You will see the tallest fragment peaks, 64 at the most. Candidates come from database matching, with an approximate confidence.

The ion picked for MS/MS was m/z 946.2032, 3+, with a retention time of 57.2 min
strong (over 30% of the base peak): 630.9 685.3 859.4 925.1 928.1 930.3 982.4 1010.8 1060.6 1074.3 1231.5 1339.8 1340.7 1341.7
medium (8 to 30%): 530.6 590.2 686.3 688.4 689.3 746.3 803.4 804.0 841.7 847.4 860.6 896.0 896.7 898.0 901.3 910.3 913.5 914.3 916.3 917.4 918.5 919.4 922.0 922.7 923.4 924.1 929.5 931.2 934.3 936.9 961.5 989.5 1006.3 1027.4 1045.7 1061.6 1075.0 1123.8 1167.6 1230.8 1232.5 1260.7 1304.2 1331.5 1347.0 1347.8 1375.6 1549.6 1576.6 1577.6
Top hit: [TMT6plex]-SWSVGLSVADMVDSIVNNK[TMT6plex]K[TMT6plex] 99%
Elemental formula: C117[13C]12H213N28[15N]3O37S
Bonds covered: 12 of 19
From protein: Ubiquitin-conjugating enzyme E2 variant 3 (UEVLD, Q8IX04)
Organism: Homo sapiens
Observed mass: 2835.588 Da
Peak annotations:
847.4,y3
961.5,y4
1060.6,y5
1375.6,y8
688.4,y8++
803.4,y10++
896.7,y12++
989.5,y14++
1074.3,y16++
1167.6,y18++
590.2,b3
689.3,b4
746.3,b5
859.4,b6
1231.5,b10
1576.6,b13
1027.4,b8-H2O
929.5,b16-H2O++
918.5,a7
630.9,y7++ or y13+++
1260.7,y7 or y19++
1061.6,y5 13C
1232.5,b10 13C
1577.6,b13 13C

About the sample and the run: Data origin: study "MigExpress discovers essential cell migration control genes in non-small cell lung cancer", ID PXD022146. organism=Homo sapiens. Conditions of this sample: material: cultured cells (cell lysate); medium: RPMI with 10% FBS. The protein sample was treated with trypsin for digestion. Instrument and fragmentation method: Orbitrap Fusion Lumos, CID. MS2 resolution: low (0.5 m/z tolerance).